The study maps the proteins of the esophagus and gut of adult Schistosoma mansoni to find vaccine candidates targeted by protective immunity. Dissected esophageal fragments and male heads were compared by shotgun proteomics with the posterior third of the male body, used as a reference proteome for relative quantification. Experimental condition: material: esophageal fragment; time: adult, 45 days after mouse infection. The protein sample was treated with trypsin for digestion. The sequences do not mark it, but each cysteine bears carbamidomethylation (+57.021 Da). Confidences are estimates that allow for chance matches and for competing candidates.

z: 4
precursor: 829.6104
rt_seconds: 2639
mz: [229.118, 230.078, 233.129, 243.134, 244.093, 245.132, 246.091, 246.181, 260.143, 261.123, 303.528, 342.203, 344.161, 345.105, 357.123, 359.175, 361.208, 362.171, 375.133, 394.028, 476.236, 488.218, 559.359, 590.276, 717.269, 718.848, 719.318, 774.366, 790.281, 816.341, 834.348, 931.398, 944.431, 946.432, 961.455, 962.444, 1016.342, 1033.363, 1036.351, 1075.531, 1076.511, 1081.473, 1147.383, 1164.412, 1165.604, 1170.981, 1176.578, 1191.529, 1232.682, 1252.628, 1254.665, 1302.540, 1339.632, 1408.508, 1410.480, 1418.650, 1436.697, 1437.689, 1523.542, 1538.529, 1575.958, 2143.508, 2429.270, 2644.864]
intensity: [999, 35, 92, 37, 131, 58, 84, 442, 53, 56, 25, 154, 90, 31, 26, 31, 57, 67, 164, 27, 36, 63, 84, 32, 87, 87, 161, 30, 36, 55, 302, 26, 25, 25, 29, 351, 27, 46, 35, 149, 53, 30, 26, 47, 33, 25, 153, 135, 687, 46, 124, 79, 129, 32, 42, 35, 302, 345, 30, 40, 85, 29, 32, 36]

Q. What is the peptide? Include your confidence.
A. VEIMNEMKSDDDNDDQPYTIKDENDDVK - 0.99

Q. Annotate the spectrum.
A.
* 246.181 = y2
* 361.208 = y3
* 476.236 = y4
* 590.276 = y5
* 719.318 = y6
* 834.348 = y7
* 962.444 = y8
* 1075.531 = y9
* 359.175 = y9³⁺
* 1176.578 = y10
* 1339.632 = y11
* 1436.697 = y12
* 718.848 = y12²⁺
* 1170.981 = y20²⁺
* 229.118 = b2
* 342.203 = b3
* 816.341 = y7-H2O
* 944.431 = y8-H2O
* 774.366 = y13-NH3²⁺
* 230.078 = int DN
* 233.129 = int PY-CO
* 243.134 = int EI
* 244.093 = int NE
* 245.132 = int IM
* 246.091 = int MN
* 260.143 = int MK
* 261.123 = int PY
* 344.161 = int PYT-H2O
* 345.105 = int DDN
* 357.123 = int MNE-H2O
* 362.171 = int PYT
* 375.133 = int MNE
* 488.218 = int EIMN
* 1437.689 = y12 M+1